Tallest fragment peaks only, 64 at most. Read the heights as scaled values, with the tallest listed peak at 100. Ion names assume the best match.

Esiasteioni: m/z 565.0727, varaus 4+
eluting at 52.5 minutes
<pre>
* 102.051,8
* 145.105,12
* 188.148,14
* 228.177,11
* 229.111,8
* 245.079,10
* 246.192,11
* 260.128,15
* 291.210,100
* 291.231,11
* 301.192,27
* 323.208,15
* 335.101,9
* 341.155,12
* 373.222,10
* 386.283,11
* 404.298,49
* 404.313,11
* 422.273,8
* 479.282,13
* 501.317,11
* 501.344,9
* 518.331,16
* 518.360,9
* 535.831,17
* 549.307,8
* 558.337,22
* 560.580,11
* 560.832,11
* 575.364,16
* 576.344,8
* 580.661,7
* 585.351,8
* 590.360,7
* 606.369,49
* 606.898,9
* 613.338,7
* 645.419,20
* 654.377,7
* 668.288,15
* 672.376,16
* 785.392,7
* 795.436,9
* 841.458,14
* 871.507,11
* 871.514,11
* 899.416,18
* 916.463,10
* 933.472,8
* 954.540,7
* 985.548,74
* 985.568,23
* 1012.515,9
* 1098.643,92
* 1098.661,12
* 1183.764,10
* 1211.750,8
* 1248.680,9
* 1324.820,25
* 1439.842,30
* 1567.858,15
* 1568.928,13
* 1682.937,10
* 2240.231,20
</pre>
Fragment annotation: 291.210 = y1 +K[+144.1021], 404.298 = y2 +L, 575.364 = y4 +GN, 933.472 = y7 +DEN, 373.222 = b2 +[+144.1021]-DL, 645.419 = b3 +K[+144.1021], 323.208 = b3^2+, 871.514 = b5 +PE, 985.548 = b6 +N, 1098.643 = b7 +L, 606.369 = b8^2+ +L, 1324.820 = b9 +L, 1439.842 = b10 +D, 1682.937 = b12 +EN, 501.317 = y3-17, 558.337 = y4-17, 672.376 = y5-17, 916.463 = y7-17, 560.580 = prec-18^4+, 245.079 = int. DE, 560.832 = prec-18^4+ isotope
Best match: [+144.1021]-DLK[+144.1021]PENLLLDENGNLK[+144.1021]
Est. probability: 0.50
Competing matches: [+144.1021]-DLK[+144.1021]PENLLIDENGNLK[+144.1021] (0.50)
Precursor neutral mass: 2256.262 Da

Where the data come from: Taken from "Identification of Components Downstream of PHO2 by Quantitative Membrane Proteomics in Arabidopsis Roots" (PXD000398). Material from Arabidopsis thaliana was analysed. Sample conditions: material: root; fraction: SCX fraction 48. Enzyme: trypsin. For these measurements the instrument was TripleTOF 5600.